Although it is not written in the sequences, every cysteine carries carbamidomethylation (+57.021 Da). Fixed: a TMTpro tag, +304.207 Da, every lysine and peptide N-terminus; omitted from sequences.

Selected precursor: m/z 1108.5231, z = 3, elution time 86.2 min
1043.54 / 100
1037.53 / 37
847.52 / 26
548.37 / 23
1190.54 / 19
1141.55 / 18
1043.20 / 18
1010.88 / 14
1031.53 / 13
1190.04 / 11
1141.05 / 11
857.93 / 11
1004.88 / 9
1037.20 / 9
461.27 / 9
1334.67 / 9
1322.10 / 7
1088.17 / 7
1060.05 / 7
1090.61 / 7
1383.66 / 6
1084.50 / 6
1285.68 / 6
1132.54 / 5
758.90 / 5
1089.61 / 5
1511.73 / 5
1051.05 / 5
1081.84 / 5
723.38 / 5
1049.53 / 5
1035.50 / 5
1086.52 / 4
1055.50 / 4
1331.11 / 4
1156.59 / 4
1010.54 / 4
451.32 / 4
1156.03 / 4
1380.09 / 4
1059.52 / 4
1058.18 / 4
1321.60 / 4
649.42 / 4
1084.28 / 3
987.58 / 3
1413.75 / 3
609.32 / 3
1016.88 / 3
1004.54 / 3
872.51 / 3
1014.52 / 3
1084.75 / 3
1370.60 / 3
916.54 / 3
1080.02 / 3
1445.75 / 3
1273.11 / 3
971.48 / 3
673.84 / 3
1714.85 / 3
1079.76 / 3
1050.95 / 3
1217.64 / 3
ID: SS[+79.9663]PKEEVAS[+79.9663]EPEEAAS[+79.9663]PTTPK (85%) / S[+79.9663]SPKEEVAS[+79.9663]EPEEAAS[+79.9663]PTTPK (15%)
Localization is not certain.
Mods: phosphorylation on S2, phosphorylation on S9 and phosphorylation on S16
Calculated mass: 3322.5482 Da
Mass error: -0.2 ppm
Explained intensity: 31%
Bonds covered: 11 of 20
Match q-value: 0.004
Protein's organism: Mus musculus
Measured neutral mass: 3322.547 Da
Residues the ladder does not order: S1-E5, S9-E10, P11-E13, P17-T18
Ions assigned, assuming the first:
451.32 y_1 +K
548.37 y_2 +P
649.42 y_3 +T
847.52 y_5 +PT
1014.52 y_6 +S[+79.9663]
1156.59 y_8 +AA
1511.73 y_11 +PEE
1217.64 b_5
609.32 b_5++
673.84 b_6++ +E
1445.75 b_7 +V
723.38 b_7++
758.90 b_8++ +A
1084.50 b_13++
916.54 y_6-H3PO4
987.58 y_7-H3PO4
1413.75 y_11-H3PO4
461.27 b_2-H3PO4
1714.85 b_10-H3PO4
857.93 b_10-H3PO4++
1035.50 b_13-H3PO4++
1190.04 b_16-H3PO4++
1380.09 b_19-NH3++
1190.54 b_16-H3PO4++ M+1

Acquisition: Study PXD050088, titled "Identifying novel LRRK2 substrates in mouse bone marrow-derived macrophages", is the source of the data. This sample is of Mus musculus origin. Experimental condition: material: bone marrow-derived macrophages. The digestion used trypsin. The measurements used Orbitrap Eclipse as the mass spectrometer and CID for fragmentation.